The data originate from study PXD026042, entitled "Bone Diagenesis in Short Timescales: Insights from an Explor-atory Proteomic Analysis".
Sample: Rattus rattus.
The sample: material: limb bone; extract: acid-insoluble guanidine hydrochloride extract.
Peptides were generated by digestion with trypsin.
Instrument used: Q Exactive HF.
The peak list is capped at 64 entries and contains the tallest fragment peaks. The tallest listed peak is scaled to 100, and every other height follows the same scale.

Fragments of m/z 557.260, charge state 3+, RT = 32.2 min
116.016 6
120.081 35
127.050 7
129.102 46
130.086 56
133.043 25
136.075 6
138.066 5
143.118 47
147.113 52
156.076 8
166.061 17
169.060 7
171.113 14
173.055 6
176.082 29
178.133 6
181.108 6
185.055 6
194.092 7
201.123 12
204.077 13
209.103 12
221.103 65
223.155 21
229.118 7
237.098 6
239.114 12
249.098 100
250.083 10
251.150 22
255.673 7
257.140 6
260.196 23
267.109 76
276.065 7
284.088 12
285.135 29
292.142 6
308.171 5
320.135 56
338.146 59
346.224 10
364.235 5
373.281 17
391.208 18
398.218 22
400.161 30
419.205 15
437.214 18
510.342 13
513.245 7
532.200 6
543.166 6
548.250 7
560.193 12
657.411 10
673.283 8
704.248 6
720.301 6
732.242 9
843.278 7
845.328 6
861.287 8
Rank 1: EHAVEGDC[Carbamidomethyl]DFHILK
Conf.: firm, 99%
Modified residues: carbamidomethylation on C8
Formula: C72H108N20O24S
Backbone bonds with an ion: 8 of 13
Residues the ladder does not order: E1-H2, E5-D9
Fragment assignments: y1 +K 147.113, y2 +L 260.196, y3 +I 373.281, y4 +H 510.342, y4++ 255.673, y5 +F 657.411, b2 +EH 267.109, b3 +A 338.146, b4 +V 437.214, y1-H2O 129.102, y1-NH3 130.086, b2-H2O 249.098, b3-H2O 320.135, b4-H2O 419.205, b5-H2O 548.250, b7-H2O 720.301, a2 239.114, int. AV-CO 143.118, int. AV 171.113, int. GD 173.055, int. HA-CO 181.108, int. VE-CO 201.123, int. HA 209.103, int. HI-CO 223.155, int. VE 229.118, int. HI 251.150, int. FH-CO 257.140, int. DC[Carbamidomethyl] 276.065, int. FH 285.135, int. HAV 308.171, int. HIL 364.235, int. FHI 398.218, int. DFH 400.161, int. DFHI 513.245, int. C[Carbamidomethyl]DFH 560.193, imm. F 120.081, imm. C(cam) 133.043